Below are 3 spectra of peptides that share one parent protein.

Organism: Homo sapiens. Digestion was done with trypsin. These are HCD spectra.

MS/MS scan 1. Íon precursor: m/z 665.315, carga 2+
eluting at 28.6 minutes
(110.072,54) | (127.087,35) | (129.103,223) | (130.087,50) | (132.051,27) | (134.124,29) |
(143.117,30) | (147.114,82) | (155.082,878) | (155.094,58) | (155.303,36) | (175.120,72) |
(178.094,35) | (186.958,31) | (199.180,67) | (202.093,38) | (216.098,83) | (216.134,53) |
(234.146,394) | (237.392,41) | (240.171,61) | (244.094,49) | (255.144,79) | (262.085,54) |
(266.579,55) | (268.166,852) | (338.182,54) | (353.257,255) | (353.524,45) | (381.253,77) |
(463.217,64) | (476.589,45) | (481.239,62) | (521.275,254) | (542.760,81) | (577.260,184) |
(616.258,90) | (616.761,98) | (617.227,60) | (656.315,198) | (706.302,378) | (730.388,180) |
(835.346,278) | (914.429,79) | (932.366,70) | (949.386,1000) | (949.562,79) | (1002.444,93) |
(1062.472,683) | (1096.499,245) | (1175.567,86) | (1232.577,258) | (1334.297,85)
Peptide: PGIINEENNDSK
Conf.: secure, 99%
What each peak is: 127.087 a(2)+, 129.103 y(1)-H2O+, 130.087 y(1)-NH3+, 147.114 y(1)+, 155.082 b(2)+, 216.098 int. NE-CO, 216.134 y(2)-H2O+, 234.146 y(2)+, 240.171 a(3)+, 244.094 int. NE, 268.166 b(3)+, 353.257 a(4)+, 381.253 b(4)+, 463.217 y(4)+, 577.260 y(5)+, 656.315 p-H2O++, 706.302 y(6)+, 835.346 y(7)+, 932.366 y(8)-NH3+, 949.386 y(8)+, 1062.472 y(9)+, 1096.499 b(10)+, 1175.567 y(10)+, 1232.577 y(11)+

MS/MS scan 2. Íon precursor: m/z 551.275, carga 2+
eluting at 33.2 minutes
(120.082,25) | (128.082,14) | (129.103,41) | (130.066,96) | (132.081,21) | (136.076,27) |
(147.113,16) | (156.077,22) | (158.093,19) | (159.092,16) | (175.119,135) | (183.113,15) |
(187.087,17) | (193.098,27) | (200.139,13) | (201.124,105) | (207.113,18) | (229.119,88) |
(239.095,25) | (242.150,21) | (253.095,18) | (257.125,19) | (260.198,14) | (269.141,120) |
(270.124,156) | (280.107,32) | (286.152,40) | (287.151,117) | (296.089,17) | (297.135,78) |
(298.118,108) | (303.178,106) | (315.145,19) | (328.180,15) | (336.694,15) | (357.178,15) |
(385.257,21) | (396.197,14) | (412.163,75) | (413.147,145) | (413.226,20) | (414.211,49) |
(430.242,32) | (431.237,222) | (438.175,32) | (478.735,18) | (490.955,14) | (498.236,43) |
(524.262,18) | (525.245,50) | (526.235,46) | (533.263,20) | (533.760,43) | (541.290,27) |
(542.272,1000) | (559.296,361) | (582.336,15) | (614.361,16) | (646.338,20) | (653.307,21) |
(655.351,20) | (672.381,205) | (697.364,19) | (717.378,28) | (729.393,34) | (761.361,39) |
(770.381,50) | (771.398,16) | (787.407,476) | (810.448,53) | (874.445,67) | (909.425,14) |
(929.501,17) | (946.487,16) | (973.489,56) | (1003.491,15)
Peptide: QWDLQQQR
Conf.: secure, 99%
What each peak is: 158.093 y(1)-NH3+, 159.092 imm W, 175.119 y(1)+, 201.124 int. DL-CO, 229.119 int. DL, 242.150 int. LQ, 257.125 int. QQ, 286.152 y(2)-NH3+, 287.151 a(2)+, 297.135 b(2)-H2O+, 298.118 b(2)-NH3+, 303.178 y(2)+, 315.145 b(2)+, 328.180 y(5)-NH3++, 336.694 y(5)++, 357.178 int. DLQ, 412.163 b(3)-H2O+, 413.147 b(3)-NH3+, 413.226 y(3)-H2O+, 414.211 y(3)-NH3+, 431.237 y(3)+, 478.735 y(7)-NH3++, 525.245 b(4)-H2O+, 526.235 b(4)-NH3+, 542.272 p-H2O++, 559.296 y(4)+, 653.307 b(5)-H2O+, 655.351 y(5)-NH3+, 672.381 y(5)+, 770.381 y(6)-NH3+, 787.407 y(6)+, 909.425 b(7)-H2O+, 973.489 y(7)+

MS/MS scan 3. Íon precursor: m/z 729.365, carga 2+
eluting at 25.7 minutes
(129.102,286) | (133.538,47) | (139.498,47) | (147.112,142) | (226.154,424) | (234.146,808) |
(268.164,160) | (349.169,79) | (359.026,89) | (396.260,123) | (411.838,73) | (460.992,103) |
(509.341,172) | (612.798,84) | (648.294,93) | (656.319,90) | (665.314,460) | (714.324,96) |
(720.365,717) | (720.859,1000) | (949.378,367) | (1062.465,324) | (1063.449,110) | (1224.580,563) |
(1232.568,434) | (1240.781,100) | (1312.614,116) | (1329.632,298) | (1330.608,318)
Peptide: KPGIINEENNDSK
Conf.: secure, 99%
What each peak is: 129.102 y(1)-H2O+, 147.112 y(1)+, 226.154 b(2)+, 234.146 y(2)+, 268.164 int. PGI, 349.169 y(3)+, 396.260 b(4)+, 509.341 b(5)+, 612.798 b(11)++, 656.319 b(12)++, 665.314 y(12)++, 720.365 p-H2O++, 720.859 p-NH3++, 949.378 y(8)+, 1062.465 y(9)+, 1224.580 b(11)+, 1232.568 y(11)+, 1312.614 y(12)-NH3+, 1329.632 y(12)+

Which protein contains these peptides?
Leucine-rich repeat-containing protein 49 (LRRC49, Q8IUZ0).

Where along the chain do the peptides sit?
QWDLQQQR (348-355), KPGIINEENNDSK (582-594), PGIINEENNDSK (583-594).

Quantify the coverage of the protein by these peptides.
They cover 3% of the protein, 21 of its 686 residues.